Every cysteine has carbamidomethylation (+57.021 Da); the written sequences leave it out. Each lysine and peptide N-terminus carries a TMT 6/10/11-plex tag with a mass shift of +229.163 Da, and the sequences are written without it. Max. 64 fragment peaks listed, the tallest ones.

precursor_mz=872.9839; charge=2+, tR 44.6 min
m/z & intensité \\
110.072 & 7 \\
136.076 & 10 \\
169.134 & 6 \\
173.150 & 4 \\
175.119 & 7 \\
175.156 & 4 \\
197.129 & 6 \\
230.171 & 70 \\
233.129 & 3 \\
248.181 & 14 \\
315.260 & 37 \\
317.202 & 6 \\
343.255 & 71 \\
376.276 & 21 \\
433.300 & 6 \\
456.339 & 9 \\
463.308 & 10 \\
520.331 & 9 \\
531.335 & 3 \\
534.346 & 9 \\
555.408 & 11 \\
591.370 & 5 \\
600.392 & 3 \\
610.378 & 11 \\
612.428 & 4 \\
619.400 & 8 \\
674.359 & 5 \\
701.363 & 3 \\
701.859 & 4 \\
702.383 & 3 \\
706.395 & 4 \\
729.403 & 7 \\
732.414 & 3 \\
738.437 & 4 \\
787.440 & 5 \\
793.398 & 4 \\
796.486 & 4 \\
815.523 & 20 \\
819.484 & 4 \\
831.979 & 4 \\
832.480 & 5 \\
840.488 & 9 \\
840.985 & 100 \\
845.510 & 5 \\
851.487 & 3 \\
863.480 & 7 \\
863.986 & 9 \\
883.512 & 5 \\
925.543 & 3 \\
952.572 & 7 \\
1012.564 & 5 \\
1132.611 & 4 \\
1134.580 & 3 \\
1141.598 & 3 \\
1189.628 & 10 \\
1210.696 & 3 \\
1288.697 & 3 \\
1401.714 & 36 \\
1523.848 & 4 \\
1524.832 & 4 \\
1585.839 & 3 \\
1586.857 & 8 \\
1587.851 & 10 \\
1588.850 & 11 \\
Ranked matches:
1) IPYEESSVFSK picked at isotope +1, 90%
PTMs: only the fixed ones; Molecular formula: C75[13C]8H128N14[15N]2O24; Bonds covered: 8 of 10; Measured neutral mass: 1743.953 Da (M+1 peak)
Fragment annotation:
- Imm-Y, 136.076
- intact tag, 230.171
- a1+, 315.260
- b1+, 343.255
- y1+, 376.276
- y2+, 463.308
- y3+, 610.378
- y10++, 701.363
- y10++ iso1, 701.859
- b4+, 732.414
- y5+, 796.486
- precursor-H2O++, 863.480
- precursor-H2O++ iso1, 863.986
- y6+, 883.512
- y7+, 1012.564
- y8+, 1141.598
- y10+, 1401.714

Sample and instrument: The biological material was derived from Rattus norvegicus. The sample was digested using trypsin. Measured on Q Exactive HF (HCD).